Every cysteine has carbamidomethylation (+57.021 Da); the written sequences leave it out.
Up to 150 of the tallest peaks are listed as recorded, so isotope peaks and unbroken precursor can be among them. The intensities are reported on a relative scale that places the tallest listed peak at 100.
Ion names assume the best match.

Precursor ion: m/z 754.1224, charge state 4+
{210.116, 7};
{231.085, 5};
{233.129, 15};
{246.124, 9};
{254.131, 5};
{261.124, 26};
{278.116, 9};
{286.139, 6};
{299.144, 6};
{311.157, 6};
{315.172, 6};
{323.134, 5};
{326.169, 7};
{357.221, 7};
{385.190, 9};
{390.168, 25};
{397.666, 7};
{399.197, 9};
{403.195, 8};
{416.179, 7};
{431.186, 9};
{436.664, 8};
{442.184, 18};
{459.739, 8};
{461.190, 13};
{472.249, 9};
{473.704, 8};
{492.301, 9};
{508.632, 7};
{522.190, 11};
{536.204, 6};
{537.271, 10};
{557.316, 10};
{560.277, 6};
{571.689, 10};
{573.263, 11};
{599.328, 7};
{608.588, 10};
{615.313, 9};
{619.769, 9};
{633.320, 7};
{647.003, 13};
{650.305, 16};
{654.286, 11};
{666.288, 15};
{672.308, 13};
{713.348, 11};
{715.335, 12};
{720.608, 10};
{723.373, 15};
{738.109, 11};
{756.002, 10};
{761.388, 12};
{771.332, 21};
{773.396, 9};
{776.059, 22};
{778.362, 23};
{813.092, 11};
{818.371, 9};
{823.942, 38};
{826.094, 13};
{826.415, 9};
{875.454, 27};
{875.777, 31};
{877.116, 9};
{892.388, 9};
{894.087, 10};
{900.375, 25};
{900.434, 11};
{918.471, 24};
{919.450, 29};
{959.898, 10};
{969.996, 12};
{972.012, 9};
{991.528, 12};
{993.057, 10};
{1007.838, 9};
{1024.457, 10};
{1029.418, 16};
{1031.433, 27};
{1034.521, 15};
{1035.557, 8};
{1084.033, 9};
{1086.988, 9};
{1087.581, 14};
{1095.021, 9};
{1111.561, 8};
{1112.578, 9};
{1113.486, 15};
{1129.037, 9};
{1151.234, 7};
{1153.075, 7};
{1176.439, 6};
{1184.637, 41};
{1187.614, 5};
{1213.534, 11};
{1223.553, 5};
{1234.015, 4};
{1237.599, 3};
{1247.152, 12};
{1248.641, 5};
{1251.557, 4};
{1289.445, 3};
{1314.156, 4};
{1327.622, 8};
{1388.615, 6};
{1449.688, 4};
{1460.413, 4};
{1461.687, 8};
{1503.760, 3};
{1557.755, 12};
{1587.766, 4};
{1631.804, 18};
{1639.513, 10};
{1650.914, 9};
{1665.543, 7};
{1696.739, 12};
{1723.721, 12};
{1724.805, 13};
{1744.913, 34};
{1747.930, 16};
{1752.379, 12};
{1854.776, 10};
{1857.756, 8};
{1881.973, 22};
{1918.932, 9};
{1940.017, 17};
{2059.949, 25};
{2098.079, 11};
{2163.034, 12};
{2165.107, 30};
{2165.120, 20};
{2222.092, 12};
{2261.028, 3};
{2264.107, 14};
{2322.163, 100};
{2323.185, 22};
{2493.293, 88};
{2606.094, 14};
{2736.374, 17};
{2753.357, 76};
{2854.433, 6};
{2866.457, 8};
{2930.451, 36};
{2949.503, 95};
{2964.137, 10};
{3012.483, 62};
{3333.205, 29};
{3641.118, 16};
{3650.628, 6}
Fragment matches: 2493.29 is y23, 2753.36 is y25, 1744.91 is y15, 2165.11 is y19, 875.45 is y24+++, 261.12 is b2, 390.17 is b3, 918.47 is y25+++, 1881.97 is y16, 2736.37 is y25-NH3, 233.13 is a2, 1034.52 is y18++, 723.37 is y12++, 647.00 is y17+++, 2222.09 is y20, 1247.15 is y23++, 970.00 is y17++, 492.30 is y4, 1111.56 is y20++, 2866.46 is y26, 1153.08 is y21-H2O++, 326.17 is b3-CH4SO, 1251.56 is b12-H2O
Match: M(ox)LEMGITGPEGHVLSRPEELEAEAVFR (0.85)
Modifications: oxidation on M1 | Elemental formula: C130H209N35O43S2 | Matched intensity: 23% | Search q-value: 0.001 | Source protein: Dihydropyrimidinase-related protein 3 (Dpysl3, Q62188) | Location: 212-238 | Order taken from the database: G5-T7, V13-S15, R16-E23, A24-R27

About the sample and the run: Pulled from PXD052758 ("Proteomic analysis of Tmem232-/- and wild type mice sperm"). This one is from Mus musculus. Conditions of this sample: material: sperm from caudal epididymis; time: 8 weeks old; multiplexed genotypes: Tmem232 knockout and wild type. The protease here was trypsin. The instrument was timsTOF Pro. These are deconvoluted peaks, so an ion of higher charge, the precursor included, can appear at its 1+ m/z.